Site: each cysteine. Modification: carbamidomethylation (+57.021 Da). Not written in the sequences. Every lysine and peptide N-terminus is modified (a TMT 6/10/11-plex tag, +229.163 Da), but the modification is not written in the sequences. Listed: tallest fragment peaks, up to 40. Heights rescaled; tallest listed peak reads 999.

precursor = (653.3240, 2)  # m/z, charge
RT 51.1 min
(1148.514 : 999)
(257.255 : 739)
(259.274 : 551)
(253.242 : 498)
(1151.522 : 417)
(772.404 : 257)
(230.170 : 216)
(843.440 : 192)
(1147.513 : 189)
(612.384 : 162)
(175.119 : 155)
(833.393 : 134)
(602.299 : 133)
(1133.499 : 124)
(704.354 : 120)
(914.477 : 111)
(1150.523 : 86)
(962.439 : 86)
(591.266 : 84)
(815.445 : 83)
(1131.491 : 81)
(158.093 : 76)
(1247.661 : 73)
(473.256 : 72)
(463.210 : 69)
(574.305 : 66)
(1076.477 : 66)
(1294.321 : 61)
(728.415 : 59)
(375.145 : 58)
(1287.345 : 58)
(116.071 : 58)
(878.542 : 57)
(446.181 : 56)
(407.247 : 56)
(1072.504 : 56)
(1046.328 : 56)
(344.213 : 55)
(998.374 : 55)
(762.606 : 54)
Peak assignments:
175.119 → y_1 +R
463.210 → y_4 +ACG
591.266 → y_6 +GA
704.354 → y_7 +L
833.393 → y_8 +E
962.439 → y_9 +E
344.213 → b_1 +N
473.256 → b_2 +E
602.299 → b_3 +E
772.404 → b_5 +LG
843.440 → b_6 +A
914.477 → b_7 +A
158.093 → y_1-NH3
375.145 → y_3-NH3
446.181 → y_4-NH3
574.305 → a_3
815.445 → a_6
230.170 → tag ion
Interpretation: NEELGAACGR (99%)
Calculated mass: 1304.6346 Da
Precursor mass error: -0.9 ppm
Cleavages seen: 8 of 9
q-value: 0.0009
Taxon: Mytilus galloprovincialis
Measured neutral mass: 1304.633 Da

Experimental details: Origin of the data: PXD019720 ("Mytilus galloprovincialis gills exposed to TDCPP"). Biological source: Mytilus galloprovincialis. The sample: run type: fraction series; material: gills; mixed conditions: control, solvent control (acetone) and TDCPP 10 µg/L at 7 and 28 days; extract: high pH reversed-phase peptide fraction; fraction: fraction 1. Enzyme used for proteolysis: trypsin. Recorded on LTQ Orbitrap Elite.